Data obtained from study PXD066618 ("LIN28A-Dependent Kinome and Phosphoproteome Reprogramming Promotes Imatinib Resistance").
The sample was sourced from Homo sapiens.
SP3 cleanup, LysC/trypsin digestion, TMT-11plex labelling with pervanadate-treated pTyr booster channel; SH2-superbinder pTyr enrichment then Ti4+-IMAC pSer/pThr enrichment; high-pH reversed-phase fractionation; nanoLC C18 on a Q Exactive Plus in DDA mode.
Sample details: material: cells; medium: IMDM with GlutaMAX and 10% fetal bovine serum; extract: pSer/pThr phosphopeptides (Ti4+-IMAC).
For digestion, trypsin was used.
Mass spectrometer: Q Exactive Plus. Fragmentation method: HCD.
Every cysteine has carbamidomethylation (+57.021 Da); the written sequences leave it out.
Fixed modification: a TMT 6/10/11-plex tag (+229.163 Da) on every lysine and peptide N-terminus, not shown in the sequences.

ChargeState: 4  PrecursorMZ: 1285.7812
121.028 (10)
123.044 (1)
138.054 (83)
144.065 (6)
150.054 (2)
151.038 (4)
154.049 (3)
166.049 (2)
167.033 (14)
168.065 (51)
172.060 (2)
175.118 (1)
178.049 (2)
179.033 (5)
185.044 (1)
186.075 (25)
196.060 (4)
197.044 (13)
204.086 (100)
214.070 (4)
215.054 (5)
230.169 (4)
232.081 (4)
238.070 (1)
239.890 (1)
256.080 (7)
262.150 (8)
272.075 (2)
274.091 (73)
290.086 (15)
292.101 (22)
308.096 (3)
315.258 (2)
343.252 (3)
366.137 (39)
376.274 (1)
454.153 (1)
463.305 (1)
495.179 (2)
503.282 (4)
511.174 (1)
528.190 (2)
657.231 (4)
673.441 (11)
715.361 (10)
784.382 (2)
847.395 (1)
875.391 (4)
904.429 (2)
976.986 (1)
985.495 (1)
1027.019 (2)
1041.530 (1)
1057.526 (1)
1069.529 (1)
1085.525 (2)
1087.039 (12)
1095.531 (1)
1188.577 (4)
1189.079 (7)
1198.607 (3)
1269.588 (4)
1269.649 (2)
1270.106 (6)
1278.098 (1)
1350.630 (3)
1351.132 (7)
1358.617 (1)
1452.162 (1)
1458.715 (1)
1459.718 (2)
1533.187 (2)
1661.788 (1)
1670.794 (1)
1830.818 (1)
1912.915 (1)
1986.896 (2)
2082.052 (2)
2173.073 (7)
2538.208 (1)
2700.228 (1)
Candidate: LCPDCPLLAPLN(+3168.09)DSR at M+2
Assignment confidence: 90%
Close rivals: none
Modified residues: an N-glycan of composition HexNAc5Hex6NeuAc3NeuGc1 on N12; Formula: C201[13C]4H334N31[15N]O114S2; Share of listed intensity explained: 78%; Cleavages seen: 9 of 14; Species: Bos taurus; Measured neutral mass: 5139.096 Da (M+2 peak); Stretches of unproven order: P3-D4, P6-L7, P10-D13
Peak annotations:
mz,ion
138.054,HexNAc fragment
144.065,HexNAc fragment
168.065,HexNAc-2H2O
175.118,y1
186.075,HexNAc-H2O
204.086,HexNAc
230.169,intact tag
262.150,y2
274.091,NeuAc-H2O
290.086,NeuGc-H2O
292.101,NeuAc
308.096,NeuGc
315.258,a1
343.252,b1
366.137,HexHexNAc
503.282,b2
528.190,Hex2HexNAc
657.231,HexHexNAcNeuAc
715.361,b4
847.395,a5
875.391,b5
985.495,Y0^2+
1057.526,a7
1085.525,b7
1087.039,Y1^2+
1188.577,Y2^2+
1189.079,Y2^2+ iso1
1198.607,b8
1269.649,b9
1350.630,Y4^2+
1351.132,Y4^2+ iso1
2173.073,Y1
2538.208,Y3